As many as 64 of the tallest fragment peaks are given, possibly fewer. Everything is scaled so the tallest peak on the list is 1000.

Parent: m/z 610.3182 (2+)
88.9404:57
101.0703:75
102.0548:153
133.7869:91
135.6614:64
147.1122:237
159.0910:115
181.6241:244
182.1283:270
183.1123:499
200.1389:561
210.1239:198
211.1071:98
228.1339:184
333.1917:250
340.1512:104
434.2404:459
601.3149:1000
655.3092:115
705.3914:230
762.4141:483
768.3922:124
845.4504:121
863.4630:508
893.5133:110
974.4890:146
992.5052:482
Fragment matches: 101.0703 a(1); 102.0548 E immonium; 147.1122 y(1); 159.0910 W immonium; 200.1389 a(2); 210.1239 b(2)-H2O; 211.1071 b(2)-NH3; 228.1339 b(2); 333.1917 y(2); 340.1512 b(3)-NH3; 434.2404 y(3); 601.3149 prec-H2O 2+; 655.3092 b(7)-H2O; 705.3914 y(6); 762.4141 y(7); 768.3922 b(8)-H2O; 845.4504 y(8)-H2O; 863.4630 y(8); 974.4890 y(9)-H2O; 992.5052 y(9)
Peptide candidates:
1) QVETGSAITWK (prob. 99%)
Modified residues: none
Monoisotopic mass: 1218.6245 Da
Share of listed intensity explained: 81%
Bonds covered: 7 of 10
Neutral mass: 1218.622 Da
Cleavage: one end was not made by the enzyme

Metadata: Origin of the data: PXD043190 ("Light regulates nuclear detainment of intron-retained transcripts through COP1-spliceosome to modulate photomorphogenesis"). Source species: Arabidopsis thaliana. Sample details: genotype: DCS1 overexpression (YFP tag); treatment: immunoprecipitation bait DCS1 (YFP tag). Proteins were cut into peptides with trypsin. Spectra were acquired by HCD fragmentation; the instrument was Orbitrap Fusion.